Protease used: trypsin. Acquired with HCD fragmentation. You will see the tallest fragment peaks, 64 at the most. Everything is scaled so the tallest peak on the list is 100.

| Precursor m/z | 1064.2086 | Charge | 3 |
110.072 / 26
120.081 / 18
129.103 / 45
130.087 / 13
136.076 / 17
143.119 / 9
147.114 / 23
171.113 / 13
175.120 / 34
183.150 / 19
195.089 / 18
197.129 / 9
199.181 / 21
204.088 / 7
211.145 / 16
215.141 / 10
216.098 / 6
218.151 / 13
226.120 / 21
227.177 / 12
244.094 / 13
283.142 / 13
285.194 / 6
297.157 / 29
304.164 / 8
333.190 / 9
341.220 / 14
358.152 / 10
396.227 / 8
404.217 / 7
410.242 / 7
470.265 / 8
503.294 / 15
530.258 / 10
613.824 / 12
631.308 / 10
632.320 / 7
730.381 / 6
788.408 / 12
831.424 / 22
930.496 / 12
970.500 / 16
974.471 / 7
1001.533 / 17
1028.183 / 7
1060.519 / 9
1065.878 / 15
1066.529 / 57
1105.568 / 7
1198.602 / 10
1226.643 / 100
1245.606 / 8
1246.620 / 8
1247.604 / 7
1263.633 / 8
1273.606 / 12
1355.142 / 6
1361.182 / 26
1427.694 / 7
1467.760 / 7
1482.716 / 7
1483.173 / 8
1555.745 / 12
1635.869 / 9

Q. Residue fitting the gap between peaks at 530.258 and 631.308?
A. Observed difference: 101.050. Matching residue: threonine (T). Residue mass: 101.048.

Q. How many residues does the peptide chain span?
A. Peptide length = 31 residues.

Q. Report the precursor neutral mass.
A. 3189.604 Da, where the mass equals 3 times (m/z − 1.00728).

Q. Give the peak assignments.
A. y1 (175.120), y2 (304.164), y4 (530.258), y5 (631.308), y6 (730.381), y7 (831.424), y8 (930.496), y9 (1001.533), y11 (1226.643), y11(2+) (613.824), y22(2+) (1105.568), y24(2+) (1198.602), y27(2+) (1361.182), y29(2+) (1482.716), b2 (227.177), b3 (341.220), b4 (470.265), a2 (199.181), int. GEG (244.094), int. PQA (297.157), int. PQAV (396.227), int. AIPQ (410.242)

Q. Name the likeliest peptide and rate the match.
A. LINEPVEGEGNALGQMAGAIPQAVTVTPEER (confident)

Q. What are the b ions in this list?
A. b2, b3 and b4.